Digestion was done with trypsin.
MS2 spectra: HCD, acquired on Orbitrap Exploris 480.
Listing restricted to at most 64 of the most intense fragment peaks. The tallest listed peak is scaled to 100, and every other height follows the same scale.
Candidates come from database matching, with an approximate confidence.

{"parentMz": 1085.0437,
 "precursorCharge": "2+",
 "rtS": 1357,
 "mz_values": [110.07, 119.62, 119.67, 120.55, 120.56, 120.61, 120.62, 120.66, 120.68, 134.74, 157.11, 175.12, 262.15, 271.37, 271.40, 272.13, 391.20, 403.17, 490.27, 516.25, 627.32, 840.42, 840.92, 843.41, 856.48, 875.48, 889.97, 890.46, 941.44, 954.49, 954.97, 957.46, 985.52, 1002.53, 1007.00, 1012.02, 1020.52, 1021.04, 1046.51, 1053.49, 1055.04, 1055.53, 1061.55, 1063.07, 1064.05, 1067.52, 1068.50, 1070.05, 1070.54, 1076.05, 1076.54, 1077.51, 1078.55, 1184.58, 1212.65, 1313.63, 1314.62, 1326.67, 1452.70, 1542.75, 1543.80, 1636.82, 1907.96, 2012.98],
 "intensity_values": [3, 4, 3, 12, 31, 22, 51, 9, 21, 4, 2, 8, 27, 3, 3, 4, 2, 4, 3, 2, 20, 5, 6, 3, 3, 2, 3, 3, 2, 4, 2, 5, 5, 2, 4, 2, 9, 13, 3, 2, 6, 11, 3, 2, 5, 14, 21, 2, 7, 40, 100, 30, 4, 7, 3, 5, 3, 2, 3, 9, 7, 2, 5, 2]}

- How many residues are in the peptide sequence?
  Its length is 19 residues.

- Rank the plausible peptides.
  EAAMIALRENINSEHVESR
Conf.: 0.99

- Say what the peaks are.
  110.07 → immonium H
157.11 → y1-H2O
175.12 → y1
262.15 → y2
272.13 → b3
391.20 → y3
403.17 → b4
490.27 → y4
516.25 → b5
627.32 → y5
840.42 → b15(2+)
840.92 → b15(2+) iso1
843.41 → y7
856.48 → b8
889.97 → b16(2+)
954.49 → b17(2+)
957.46 → y8
985.52 → b9
1012.02 → y18-NH3(2+)
1020.52 → y18(2+)
1053.49 → y9-NH3
1070.54 → y9
1076.05 → precursor-H2O(2+)
1076.54 → precursor-NH3(2+)
1184.58 → y10
1212.65 → b11
1313.63 → y11
1326.67 → b12
1452.70 → y12-NH3
1542.75 → b14
1636.82 → y14-NH3
1907.96 → b17

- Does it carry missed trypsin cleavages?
  Yes: after R8 (1 in all).

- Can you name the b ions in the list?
  b3, b4, b5, b8, b9, b11, b12, b14, b15, b16 and b17.